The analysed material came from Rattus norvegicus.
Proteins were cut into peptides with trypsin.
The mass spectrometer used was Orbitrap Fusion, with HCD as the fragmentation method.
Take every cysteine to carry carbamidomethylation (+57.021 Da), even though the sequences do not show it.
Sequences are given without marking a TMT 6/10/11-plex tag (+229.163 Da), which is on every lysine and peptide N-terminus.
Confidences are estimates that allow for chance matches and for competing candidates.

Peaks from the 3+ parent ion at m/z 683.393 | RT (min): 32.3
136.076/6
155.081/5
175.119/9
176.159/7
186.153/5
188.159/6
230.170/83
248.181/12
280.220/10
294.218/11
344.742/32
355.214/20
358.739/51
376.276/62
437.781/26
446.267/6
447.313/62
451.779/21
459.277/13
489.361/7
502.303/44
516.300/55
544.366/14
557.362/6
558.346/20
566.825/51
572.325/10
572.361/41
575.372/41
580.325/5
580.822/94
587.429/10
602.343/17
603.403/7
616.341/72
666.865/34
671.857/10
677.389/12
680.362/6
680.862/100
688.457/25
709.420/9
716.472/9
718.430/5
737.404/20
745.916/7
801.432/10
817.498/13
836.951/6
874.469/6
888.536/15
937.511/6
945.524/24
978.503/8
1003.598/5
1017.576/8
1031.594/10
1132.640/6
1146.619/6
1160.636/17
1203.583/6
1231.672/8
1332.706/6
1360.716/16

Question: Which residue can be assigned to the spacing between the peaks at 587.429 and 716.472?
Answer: With a residue mass of 129.043, glutamate (E) matches the gap of 129.043.

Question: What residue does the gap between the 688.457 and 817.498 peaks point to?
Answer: A difference of 129.041 is observed; it matches glutamate (E), residue mass 129.043.

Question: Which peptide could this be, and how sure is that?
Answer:
- KEWEEAELQAK	0.99

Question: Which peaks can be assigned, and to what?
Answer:
230.17 → intact tag
294.22 → b1²⁺
358.74 → b2²⁺
376.28 → y1
447.31 → y2
451.78 → b3²⁺
516.30 → b4²⁺
557.36 → y3-H2O
558.35 → y3-NH3
575.37 → y3
580.82 → b5²⁺
587.43 → b1
616.34 → b6²⁺
671.86 → b7-H2O²⁺
677.39 → precursor-H2O³⁺
680.86 → b7²⁺
688.46 → y4
716.47 → b2
737.40 → b8²⁺
801.43 → b9²⁺
817.50 → y5
836.95 → b10²⁺
888.54 → y6
1003.60 → a4
1017.58 → y7
1031.59 → b4
1132.64 → a5
1146.62 → y8
1160.64 → b5
1231.67 → b6
1332.71 → y9
1360.72 → b7
Probable second peptide in the scan: TAGLHVTEYEDNLK [z=3] - b3 459.28, y2 489.36, b4 572.36, y3 603.40, b5 709.42, y4 718.43